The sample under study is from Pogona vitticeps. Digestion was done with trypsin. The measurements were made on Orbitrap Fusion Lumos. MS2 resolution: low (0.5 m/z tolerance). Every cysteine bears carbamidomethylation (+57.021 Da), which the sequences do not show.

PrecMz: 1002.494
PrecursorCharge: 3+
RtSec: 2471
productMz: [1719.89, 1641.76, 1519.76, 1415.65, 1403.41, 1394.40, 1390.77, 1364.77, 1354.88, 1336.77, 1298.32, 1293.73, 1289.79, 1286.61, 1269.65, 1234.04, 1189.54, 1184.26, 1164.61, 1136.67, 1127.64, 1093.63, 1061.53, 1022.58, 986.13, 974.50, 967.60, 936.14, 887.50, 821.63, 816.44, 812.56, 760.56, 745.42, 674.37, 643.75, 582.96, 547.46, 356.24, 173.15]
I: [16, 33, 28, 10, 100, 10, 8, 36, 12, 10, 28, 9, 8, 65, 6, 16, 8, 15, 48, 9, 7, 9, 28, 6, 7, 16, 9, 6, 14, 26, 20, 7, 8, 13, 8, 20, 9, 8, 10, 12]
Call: TVPIEVNQRGQAAPEEPQSSAAAENRAQG, confident, 99%
Mods: none; Formula: C123H201N41O47; Theoretical neutral mass: 3004.4599 Da; Cleavages seen: 16 of 28; Protein: Stress-induced protein 1-like (LOC110090600, A0ABM5ELZ5)
Peak identities: 674.37 -> y6, 745.42 -> y7, 816.44 -> y8, 887.50 -> y9, 974.50 -> y10, 1061.53 -> y11, 1189.54 -> y12, 1286.61 -> y13, 643.75 -> y13 2+, 1415.65 -> y14, 1641.76 -> y16, 821.63 -> y16 2+, 1184.26 -> y23 2+, 1234.04 -> y24 2+, 1298.32 -> y25 2+, 1354.88 -> y26 2+, 1403.41 -> y27 2+, 936.14 -> y27 3+, 1293.73 -> b12, 1364.77 -> b13, 1719.89 -> b16, 1269.65 -> y13-NH3, 812.56 -> y16-H2O 2+, 1394.40 -> y27-H2O 2+, 173.15 -> a2, 1336.77 -> a13